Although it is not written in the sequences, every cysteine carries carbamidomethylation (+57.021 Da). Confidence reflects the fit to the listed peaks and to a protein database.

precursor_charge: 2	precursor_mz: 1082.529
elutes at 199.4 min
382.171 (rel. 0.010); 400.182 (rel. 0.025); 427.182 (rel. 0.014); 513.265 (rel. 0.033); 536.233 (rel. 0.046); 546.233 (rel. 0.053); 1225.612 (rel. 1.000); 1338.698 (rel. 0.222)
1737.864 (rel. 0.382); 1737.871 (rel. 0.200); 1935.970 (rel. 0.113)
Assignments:
internal-PSSQ: 400.18
b4+: 427.18
internal-PSSQL: 513.27
y11+: 1225.61
y12+: 1338.70
y16+: 1737.87
y18+: 1935.97
Candidates, best first: {"[+42.0106]-ADPTPSSQLPTEDTLASVHR": "60%"}
Observed mass: 2163.043 Da

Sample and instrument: The biological source of the sample is Physcomitrium patens. Cleavage enzyme: trypsin. Instrument = LTQ Orbitrap Velos.